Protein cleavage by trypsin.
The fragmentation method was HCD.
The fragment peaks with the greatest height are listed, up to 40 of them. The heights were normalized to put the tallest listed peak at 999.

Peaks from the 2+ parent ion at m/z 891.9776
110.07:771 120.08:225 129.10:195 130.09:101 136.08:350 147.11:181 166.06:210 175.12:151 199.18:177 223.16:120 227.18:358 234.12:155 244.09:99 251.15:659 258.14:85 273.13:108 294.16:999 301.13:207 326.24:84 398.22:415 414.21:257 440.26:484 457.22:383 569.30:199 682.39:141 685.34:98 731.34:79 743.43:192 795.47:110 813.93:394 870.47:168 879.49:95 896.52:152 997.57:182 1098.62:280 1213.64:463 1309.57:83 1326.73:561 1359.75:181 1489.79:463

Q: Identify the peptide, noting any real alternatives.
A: [+43.0058]-IHYLDTTTLIEPAPR
Match confidence: confident
Could also be: none found

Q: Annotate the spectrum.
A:
- 110.07: imm H
- 129.10: a1
- 136.08: imm Y
- 175.12: y1
- 199.18: internal-LI-CO
- 227.18: internal-LI
- 273.13: internal-HY-CO
- 294.16: b2
- 301.13: internal-HY
- 414.21: internal-HYL
- 440.26: y4
- 457.22: b3
- 569.30: y5
- 682.39: y6
- 685.34: b5
- 795.47: y7
- 813.93: y14++
- 879.49: y8-NH3
- 896.52: y8
- 997.57: y9
- 1098.62: y10
- 1213.64: y11
- 1326.73: y12
- 1489.79: y13